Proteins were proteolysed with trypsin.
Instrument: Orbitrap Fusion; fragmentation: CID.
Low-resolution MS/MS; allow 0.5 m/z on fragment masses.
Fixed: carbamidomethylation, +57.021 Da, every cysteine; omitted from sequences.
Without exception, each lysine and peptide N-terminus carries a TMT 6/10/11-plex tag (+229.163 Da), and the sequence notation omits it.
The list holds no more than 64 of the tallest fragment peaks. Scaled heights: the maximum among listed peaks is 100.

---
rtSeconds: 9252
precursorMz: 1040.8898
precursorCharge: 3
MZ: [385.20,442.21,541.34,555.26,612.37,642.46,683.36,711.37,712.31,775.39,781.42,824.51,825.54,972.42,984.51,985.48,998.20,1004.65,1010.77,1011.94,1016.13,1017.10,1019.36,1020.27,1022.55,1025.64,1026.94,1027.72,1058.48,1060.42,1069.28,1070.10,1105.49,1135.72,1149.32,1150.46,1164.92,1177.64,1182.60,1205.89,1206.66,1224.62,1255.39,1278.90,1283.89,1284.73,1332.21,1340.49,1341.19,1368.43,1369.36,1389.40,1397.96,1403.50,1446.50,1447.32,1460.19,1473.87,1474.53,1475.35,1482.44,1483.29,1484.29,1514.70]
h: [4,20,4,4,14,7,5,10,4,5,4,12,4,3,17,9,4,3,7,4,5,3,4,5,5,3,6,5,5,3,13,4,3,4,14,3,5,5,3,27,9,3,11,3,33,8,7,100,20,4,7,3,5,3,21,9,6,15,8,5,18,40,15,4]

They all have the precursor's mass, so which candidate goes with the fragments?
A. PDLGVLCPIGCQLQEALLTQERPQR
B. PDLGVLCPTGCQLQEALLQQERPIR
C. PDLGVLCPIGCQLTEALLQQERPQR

Candidate B: PDLGVLCPTGCQLQEALLQQERPIR.

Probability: 0.99
Peaks accounted for: 385.20 (y3), 442.21 (b2), 541.34 (y4), 555.26 (b3), 612.37 (b4), 683.36 (a5), 711.37 (b5), 712.31 (b5 13C), 781.42 (y6-NH3), 824.51 (b6), 825.54 (b6 13C), 984.51 (b7), 985.48 (b7 13C), 1022.55 (y8-NH3), 1069.28 (y18^2), 1135.72 (y9-NH3), 1149.32 (y19^2), 1182.60 (b9), 1205.89 (y20^2), 1255.39 (y21^2), 1283.89 (y22^2), 1340.49 (y23^2), 1473.87 (b24^2)